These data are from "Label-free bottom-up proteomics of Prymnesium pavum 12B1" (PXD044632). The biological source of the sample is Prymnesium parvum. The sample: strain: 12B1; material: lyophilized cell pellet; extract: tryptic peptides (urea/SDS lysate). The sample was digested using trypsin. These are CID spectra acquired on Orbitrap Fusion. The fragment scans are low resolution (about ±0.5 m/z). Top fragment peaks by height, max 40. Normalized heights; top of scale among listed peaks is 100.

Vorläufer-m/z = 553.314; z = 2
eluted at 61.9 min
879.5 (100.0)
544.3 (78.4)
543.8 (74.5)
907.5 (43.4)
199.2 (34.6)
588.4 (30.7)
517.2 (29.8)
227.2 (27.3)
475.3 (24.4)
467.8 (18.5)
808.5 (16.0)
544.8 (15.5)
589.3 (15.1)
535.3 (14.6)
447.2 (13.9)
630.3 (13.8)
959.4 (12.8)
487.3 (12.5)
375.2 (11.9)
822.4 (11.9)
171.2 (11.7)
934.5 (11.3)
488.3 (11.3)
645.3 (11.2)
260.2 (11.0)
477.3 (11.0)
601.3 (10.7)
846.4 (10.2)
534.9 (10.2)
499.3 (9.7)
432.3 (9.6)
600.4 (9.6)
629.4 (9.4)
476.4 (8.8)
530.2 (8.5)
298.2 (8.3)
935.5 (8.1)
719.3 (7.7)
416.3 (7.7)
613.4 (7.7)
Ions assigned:
y2+ +IK 260.2
y3+ +D 375.2
y5+ +AA 517.2
y6+ +Q 645.3
y7+ +Y 808.5
y8+ +A 879.5
b2+ +LI 227.2
b3+ +A 298.2
b8+ 846.4
b9+ +I 959.4
y5-H2O+ 499.3
a2+ 199.2
p-H2O++ 544.3
Suggested sequence: LIAYQAADIK
How sure: 0.99
Formula: C51H84N12O15
Calculated monoisotopic mass: 1104.6179 Da
Share of listed intensity explained: 46%
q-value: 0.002
Protein match: SSD domain-containing protein (AB1Y20_002357, A0AB34J942)
Residues: 372-381
Taxon: Prymnesium parvum
Residues the ladder does not order: none